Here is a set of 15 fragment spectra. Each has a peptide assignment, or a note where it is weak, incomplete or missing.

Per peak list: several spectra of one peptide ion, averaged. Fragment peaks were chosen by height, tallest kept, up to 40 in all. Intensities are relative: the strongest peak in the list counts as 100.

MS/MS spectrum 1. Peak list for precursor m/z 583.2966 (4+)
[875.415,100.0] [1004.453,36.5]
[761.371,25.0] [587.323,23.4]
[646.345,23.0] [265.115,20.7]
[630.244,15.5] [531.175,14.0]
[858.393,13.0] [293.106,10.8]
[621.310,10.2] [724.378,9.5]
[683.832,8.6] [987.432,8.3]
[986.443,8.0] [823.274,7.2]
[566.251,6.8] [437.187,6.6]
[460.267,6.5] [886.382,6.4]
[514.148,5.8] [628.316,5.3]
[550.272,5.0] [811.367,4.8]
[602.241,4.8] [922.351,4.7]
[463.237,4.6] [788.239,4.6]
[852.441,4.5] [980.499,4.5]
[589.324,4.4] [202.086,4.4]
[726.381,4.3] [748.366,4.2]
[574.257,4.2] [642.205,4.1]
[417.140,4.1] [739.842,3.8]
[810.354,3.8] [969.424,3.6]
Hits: {"PMAHLAPTQQFQQQHPAMLR": "fairly high"}
Assigned peaks: 437.187 = b4, 550.272 = b5, 587.323 = y5, 621.310 = b6, 628.316 = y10²⁺, 683.832 = y11-NH3²⁺, 724.378 = y6, 739.842 = b13²⁺, 852.441 = y7, 980.499 = y8

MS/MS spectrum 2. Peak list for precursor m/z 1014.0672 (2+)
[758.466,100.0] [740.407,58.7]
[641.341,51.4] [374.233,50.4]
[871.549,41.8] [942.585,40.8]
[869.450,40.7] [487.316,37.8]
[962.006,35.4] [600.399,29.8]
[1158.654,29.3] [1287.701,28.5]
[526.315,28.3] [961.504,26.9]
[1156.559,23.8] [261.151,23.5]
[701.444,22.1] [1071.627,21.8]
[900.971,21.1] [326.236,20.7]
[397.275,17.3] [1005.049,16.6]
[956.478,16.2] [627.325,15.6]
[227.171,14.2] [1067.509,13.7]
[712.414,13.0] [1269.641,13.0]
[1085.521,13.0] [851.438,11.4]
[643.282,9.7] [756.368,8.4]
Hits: {"LIVAEDVESEALGTLIINK": "high"}
Assigned peaks: 227.171 = b2, 261.151 = y2, 326.236 = b3, 374.233 = y3, 397.275 = b4, 487.316 = y4, 526.315 = b5, 600.399 = y5, 641.341 = b6, 701.444 = y6, 712.414 = a7, 740.407 = b7, 758.466 = y7, 851.438 = y16²⁺, 869.450 = b8, 871.549 = y8, 900.971 = y17²⁺, 942.585 = y9, 956.478 = b9, 1005.049 = precursor-H2O²⁺, 1067.509 = b10-H2O, 1071.627 = y10, 1085.521 = b10, 1156.559 = b11, 1158.654 = y11, 1269.641 = b12, 1287.701 = y12

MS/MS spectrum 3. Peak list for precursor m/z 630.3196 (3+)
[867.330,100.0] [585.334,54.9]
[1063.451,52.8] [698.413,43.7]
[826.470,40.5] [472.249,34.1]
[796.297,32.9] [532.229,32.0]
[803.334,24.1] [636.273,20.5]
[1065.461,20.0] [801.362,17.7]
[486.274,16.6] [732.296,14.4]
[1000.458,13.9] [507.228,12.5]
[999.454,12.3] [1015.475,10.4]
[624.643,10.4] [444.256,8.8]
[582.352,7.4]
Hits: {"MIVQLIQPVAC(+57.02)EQGM(+15.99)R": "high"}
Assigned peaks: 444.256 = a4, 472.249 = b4, 507.228 = y4, 532.229 = y9²⁺, 585.334 = b5, 624.643 = precursor-NH3³⁺, 636.273 = y5, 698.413 = b6, 732.296 = y6-CH4SO, 796.297 = y6, 803.334 = y7-CH4SO, 826.470 = b7, 867.330 = y7, 999.454 = y9-CH4SO, 1000.458 = y9-CH4SO isotope, 1063.451 = y9

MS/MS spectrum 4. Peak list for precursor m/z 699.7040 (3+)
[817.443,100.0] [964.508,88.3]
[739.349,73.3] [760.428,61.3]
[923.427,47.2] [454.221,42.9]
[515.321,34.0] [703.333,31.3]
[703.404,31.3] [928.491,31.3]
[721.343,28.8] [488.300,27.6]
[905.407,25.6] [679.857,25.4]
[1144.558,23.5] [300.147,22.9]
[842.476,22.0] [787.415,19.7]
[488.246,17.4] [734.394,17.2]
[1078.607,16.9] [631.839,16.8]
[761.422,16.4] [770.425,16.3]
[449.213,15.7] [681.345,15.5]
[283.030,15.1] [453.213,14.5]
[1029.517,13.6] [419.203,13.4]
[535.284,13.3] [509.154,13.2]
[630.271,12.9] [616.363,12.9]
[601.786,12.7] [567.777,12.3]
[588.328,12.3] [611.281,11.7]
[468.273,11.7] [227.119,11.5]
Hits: {"PQLDPSTPSPIFGGSTGGLLR": "fairly high"}
Assigned peaks: 454.221 = b4, 515.321 = y5, 616.363 = y6, 679.857 = y14²⁺, 703.404 = y7, 721.343 = b7-H2O, 739.349 = b7, 760.428 = y8, 761.422 = y8 isotope, 817.443 = y9, 905.407 = b9-H2O, 923.427 = b9, 964.508 = y10

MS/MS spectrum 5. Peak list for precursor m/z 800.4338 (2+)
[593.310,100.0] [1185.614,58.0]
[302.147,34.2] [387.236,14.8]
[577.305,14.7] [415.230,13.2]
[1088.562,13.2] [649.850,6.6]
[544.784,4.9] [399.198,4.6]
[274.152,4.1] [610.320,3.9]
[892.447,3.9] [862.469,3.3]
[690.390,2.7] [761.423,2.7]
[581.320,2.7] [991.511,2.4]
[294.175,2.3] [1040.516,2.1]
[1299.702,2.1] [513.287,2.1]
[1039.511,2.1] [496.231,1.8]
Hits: {"MGIIPPETALPWFK": "high"}
Assigned peaks: 274.152 = a3, 294.175 = y2, 302.147 = b3, 387.236 = a4, 415.230 = b4, 496.231 = internal PPETA, 544.784 = y9²⁺, 577.305 = y4, 593.310 = y10²⁺, 649.850 = y11²⁺, 690.390 = y5, 761.423 = y6, 862.469 = y7, 892.447 = b9-H2O, 991.511 = y8, 1088.562 = y9, 1185.614 = y10

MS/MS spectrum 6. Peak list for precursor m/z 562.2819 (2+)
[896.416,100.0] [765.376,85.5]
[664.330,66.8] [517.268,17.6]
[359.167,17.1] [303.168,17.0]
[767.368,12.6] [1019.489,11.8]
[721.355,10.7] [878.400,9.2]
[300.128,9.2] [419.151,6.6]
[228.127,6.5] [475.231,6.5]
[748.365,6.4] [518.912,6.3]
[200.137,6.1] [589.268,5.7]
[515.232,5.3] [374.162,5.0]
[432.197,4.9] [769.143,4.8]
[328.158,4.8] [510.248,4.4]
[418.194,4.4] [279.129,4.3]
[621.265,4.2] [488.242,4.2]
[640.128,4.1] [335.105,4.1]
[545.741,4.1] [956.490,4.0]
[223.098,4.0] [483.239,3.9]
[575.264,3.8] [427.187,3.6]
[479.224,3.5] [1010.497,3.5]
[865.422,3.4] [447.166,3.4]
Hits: {"NLMTFVDGAR": "high"}
Assigned peaks: 200.137 = a2, 228.127 = b2, 303.168 = y3, 359.167 = b3, 418.194 = y4, 479.224 = internal MTFV, 517.268 = y5, 589.268 = b5-H2O, 664.330 = y6, 748.365 = y7-NH3, 765.376 = y7, 878.400 = b8, 896.416 = y8

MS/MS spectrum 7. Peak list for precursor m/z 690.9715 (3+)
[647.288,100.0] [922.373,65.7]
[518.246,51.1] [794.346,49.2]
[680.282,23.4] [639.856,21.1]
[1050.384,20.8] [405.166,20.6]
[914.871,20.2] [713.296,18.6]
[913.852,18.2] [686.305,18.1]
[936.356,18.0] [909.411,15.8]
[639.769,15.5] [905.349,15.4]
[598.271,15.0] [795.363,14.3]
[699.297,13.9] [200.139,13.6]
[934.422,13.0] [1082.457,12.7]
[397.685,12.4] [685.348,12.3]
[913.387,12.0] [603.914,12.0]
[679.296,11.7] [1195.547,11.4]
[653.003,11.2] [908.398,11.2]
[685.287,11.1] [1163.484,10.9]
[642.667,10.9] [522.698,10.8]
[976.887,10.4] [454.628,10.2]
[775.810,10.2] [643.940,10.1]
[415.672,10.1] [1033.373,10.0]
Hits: {"NLPDHEDLNDNFEIDDR": "fairly high"}
Assigned peaks: 200.139 = a2, 397.685 = y6²⁺, 405.166 = y3, 518.246 = y4, 647.288 = y5, 685.287 = precursor-NH3³⁺, 794.346 = y6, 908.398 = y7, 913.387 = y15-H2O²⁺, 913.852 = y15-NH3²⁺, 922.373 = y15²⁺, 934.422 = b8, 1163.484 = b10

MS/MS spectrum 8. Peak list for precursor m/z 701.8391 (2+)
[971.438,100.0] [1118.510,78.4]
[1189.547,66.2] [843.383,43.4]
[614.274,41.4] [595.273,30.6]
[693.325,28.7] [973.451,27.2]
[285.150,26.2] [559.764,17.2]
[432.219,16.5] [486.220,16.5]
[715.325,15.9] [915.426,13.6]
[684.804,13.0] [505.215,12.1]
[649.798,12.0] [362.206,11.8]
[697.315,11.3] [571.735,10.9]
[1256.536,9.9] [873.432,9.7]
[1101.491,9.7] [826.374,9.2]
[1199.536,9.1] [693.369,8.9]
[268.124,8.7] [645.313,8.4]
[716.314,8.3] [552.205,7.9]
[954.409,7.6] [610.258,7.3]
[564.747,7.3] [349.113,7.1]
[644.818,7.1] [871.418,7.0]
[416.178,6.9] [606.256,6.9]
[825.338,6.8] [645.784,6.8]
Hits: {"NVAFGAQTHDNTK": "high"}
Assigned peaks: 268.124 = b3-NH3, 285.150 = b3, 362.206 = y3, 432.219 = b4, 486.220 = y9²⁺, 559.764 = y10²⁺, 595.273 = y11²⁺, 614.274 = y5, 644.818 = y12²⁺, 645.313 = y12²⁺ isotope, 693.325 = precursor-NH3²⁺, 697.315 = y6-H2O, 715.325 = y6, 826.374 = y7-NH3, 843.383 = y7, 954.409 = y9-NH3, 971.438 = y9, 1101.491 = y10-NH3, 1118.510 = y10, 1189.547 = y11, 1256.536 = b12

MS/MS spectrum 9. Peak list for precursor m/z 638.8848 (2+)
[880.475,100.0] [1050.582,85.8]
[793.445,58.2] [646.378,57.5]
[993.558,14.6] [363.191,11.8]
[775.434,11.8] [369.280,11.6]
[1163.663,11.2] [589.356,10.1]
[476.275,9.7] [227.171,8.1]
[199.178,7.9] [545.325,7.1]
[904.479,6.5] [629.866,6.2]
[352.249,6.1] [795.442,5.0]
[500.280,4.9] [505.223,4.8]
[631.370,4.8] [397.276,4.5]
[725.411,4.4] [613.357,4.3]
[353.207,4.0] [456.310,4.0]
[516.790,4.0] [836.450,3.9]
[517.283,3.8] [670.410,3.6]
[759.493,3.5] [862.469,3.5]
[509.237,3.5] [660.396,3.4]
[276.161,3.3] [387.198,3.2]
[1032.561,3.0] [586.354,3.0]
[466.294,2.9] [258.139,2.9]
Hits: {"LLGLSFGLLSTR": "high"}
Assigned peaks: 199.178 = a2, 227.171 = b2, 258.139 = internal GLS, 276.161 = y2, 363.191 = y3, 369.280 = a4, 397.276 = b4, 466.294 = b5-H2O, 476.275 = y4, 516.790 = y10-H2O²⁺, 517.283 = y10-NH3²⁺, 589.356 = y5, 613.357 = b6-H2O, 629.866 = precursor-H2O²⁺, 631.370 = b6, 646.378 = y6, 775.434 = y7-H2O, 793.445 = y7, 862.469 = y8-H2O, 880.475 = y8, 993.558 = y9, 1032.561 = y10-H2O, 1050.582 = y10, 1163.663 = y11

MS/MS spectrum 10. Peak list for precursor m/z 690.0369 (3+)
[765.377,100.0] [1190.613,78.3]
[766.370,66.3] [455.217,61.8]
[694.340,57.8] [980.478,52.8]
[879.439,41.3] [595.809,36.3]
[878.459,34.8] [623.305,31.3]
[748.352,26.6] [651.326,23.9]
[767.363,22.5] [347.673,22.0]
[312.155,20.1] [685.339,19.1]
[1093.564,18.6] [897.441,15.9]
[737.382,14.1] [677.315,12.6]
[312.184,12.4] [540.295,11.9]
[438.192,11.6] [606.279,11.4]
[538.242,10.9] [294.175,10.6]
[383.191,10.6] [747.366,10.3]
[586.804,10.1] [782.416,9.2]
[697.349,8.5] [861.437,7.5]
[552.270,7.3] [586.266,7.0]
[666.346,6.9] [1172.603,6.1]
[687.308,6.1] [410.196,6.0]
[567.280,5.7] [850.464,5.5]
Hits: {"PTAANPAAALPLTLDLEDFK": "high"}
Assigned peaks: 294.175 = y2, 312.184 = internal PLT, 438.192 = b5-NH3, 455.217 = b5, 538.242 = y4, 540.295 = internal PLTLD, 552.270 = b6, 586.804 = y10-H2O²⁺, 595.809 = y10²⁺, 606.279 = b7-NH3, 623.305 = b7, 651.326 = y5, 666.346 = a8, 677.315 = b8-NH3, 694.340 = b8, 737.382 = a9, 747.366 = b9-H2O, 748.352 = b9-NH3, 765.377 = b9, 766.370 = b9 isotope, 767.363 = b9 2nd isotope, 850.464 = a10, 861.437 = b10-NH3, 878.459 = b10, 879.439 = y7, 980.478 = y8, 1093.564 = y9, 1172.603 = b13-NH3, 1190.613 = y10

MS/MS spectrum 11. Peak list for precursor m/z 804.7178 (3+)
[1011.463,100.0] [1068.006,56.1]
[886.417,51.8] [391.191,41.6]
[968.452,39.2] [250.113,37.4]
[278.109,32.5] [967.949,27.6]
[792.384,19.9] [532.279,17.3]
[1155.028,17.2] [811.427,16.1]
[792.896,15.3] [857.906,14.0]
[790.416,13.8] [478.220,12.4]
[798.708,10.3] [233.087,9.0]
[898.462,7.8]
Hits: {"NYISYGMSLLEENGHDEISIK": "fairly high"}
Assigned peaks: 250.113 = a2, 278.109 = b2, 391.191 = b3, 478.220 = b4, 792.384 = y14²⁺, 792.896 = y14²⁺ isotope, 798.708 = precursor-H2O³⁺, 857.906 = y15²⁺, 886.417 = y16²⁺, 967.949 = y17²⁺, 968.452 = y17²⁺ isotope, 1011.463 = y18²⁺, 1068.006 = y19²⁺

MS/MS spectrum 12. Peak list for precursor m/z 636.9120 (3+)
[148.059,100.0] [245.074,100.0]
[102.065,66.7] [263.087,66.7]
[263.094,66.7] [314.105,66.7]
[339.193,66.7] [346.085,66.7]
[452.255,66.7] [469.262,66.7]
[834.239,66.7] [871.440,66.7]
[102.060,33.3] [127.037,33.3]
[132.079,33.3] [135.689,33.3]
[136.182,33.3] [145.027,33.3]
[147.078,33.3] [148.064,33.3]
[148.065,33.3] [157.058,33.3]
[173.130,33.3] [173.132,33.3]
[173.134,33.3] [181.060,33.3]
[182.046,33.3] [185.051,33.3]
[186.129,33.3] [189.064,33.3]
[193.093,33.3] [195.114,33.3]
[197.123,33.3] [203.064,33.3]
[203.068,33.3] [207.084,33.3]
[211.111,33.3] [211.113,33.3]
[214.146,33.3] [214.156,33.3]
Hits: {"LNQLNSSGGADDDDEDDE": "low"}
Assigned peaks: 148.059 = y1, 211.111 = b2-NH3, 245.074 = y2-H2O, 263.087 = y2, 346.085 = internal DDD, 452.255 = b4-NH3, 469.262 = b4, 834.239 = y7-H2O, 871.440 = b9

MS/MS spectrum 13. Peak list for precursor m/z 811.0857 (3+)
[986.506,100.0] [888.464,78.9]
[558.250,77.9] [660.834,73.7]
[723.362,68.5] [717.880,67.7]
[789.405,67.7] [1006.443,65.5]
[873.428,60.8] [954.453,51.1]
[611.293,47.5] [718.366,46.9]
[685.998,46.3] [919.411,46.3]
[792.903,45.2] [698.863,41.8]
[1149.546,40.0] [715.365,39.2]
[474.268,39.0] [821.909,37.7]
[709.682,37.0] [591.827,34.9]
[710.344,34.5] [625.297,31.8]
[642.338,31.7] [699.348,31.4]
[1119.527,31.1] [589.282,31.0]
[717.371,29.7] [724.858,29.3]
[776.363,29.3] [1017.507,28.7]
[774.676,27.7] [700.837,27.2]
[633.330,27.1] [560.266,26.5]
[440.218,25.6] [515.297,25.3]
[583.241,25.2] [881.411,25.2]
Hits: {"PFVEELTGIPVTMEVASDLLDR": "fairly high"}
Assigned peaks: 558.250 = internal PVTME, 625.297 = y11²⁺, 715.365 = b6, 718.366 = y6, 723.362 = y13²⁺, 789.405 = y7, 873.428 = b8, 888.464 = y8, 986.506 = b9, 1017.507 = y9

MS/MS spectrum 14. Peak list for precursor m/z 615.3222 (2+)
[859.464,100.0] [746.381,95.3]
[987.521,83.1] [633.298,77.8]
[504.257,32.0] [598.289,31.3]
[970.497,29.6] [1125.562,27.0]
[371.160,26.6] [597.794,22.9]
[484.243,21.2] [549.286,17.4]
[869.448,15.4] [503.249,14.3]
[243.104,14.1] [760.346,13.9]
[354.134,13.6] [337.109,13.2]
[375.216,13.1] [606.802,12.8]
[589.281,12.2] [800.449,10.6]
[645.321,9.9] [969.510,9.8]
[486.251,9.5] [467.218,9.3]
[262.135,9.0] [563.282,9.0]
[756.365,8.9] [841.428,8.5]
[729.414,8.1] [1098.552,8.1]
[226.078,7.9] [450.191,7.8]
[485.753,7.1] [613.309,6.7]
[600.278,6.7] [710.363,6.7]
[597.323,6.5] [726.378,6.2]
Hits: {"NQQLIEELDK": "high"}
Assigned peaks: 226.078 = b2-NH3, 243.104 = b2, 262.135 = y2, 354.134 = b3-NH3, 371.160 = b3, 375.216 = y3, 467.218 = b4-NH3, 484.243 = b4, 485.753 = y8-NH3²⁺, 486.251 = y4-H2O, 504.257 = y4, 549.286 = y9-H2O²⁺, 597.323 = b5, 606.802 = precursor-NH3²⁺, 633.298 = y5, 746.381 = y6, 859.464 = y7, 969.510 = y8-H2O, 970.497 = y8-NH3, 987.521 = y8, 1098.552 = y9-NH3

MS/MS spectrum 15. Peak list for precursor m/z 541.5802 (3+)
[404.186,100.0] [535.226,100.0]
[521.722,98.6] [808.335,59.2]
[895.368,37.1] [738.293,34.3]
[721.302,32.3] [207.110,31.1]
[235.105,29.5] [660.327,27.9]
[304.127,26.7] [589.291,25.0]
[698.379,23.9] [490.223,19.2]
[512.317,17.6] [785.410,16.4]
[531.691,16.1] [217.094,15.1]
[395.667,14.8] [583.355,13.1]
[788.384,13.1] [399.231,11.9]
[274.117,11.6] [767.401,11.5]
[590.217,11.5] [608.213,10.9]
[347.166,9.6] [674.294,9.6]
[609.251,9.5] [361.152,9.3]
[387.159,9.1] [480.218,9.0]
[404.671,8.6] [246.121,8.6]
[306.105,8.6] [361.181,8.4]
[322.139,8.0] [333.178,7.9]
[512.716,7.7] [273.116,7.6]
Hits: {"NMGGM(+15.99)TVQQAVEEGR": "low", "NM(+15.99)GGMTVQQAVEEGR": "very low"}
The site of the modification is ambiguous.
Assigned peaks, taking the likeliest candidate: 361.181 = y3, 490.223 = y4, 589.291 = y5, 608.213 = b6, 660.327 = y6, 788.384 = y7

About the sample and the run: The sample was prepared from Zea mays. For these spectra the fragmentation method was CID.